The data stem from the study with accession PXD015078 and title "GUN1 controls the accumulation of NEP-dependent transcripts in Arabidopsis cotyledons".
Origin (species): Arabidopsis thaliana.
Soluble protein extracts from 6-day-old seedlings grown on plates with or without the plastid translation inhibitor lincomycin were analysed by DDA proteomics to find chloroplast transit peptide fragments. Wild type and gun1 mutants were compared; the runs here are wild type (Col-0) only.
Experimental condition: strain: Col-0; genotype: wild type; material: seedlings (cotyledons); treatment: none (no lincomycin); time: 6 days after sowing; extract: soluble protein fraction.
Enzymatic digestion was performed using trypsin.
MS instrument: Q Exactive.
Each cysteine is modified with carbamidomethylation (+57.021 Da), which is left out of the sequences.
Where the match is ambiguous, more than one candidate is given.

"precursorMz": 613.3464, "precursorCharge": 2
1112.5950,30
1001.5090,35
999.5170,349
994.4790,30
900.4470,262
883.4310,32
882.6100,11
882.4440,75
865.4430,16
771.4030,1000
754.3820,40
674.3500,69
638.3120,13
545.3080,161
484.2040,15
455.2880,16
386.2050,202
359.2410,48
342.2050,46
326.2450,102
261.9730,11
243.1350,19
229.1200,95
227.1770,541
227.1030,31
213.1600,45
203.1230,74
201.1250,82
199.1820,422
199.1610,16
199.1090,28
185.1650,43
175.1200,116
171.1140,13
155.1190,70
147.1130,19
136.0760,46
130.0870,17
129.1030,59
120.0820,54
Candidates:
- LLVEPEGEAIR (confident)
Formula: C54H92N14O18
Calculated mass: 1224.6714 Da
Precursor error: +5.6 ppm
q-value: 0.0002
Observed mass: 1224.678 Da
Identified fragments: 175.1200 y1+; 185.1650 int LV-CO; 199.1090 int EP-CO; 199.1820 a2+; 201.1250 int VE-CO; 213.1600 int LV; 227.1030 int EP; 227.1770 b2+; 229.1200 int VE; 326.2450 b3+; 342.2050 int LVE; 359.2410 y3+; 386.2050 y7++; 455.2880 b4+; 484.2040 int PEGEA; 545.3080 y5+; 674.3500 y6+; 754.3820 y7-NH3+; 771.4030 y7+; 882.4440 y8-H2O+; 900.4470 y8+; 999.5170 y9+; 1112.5950 y10+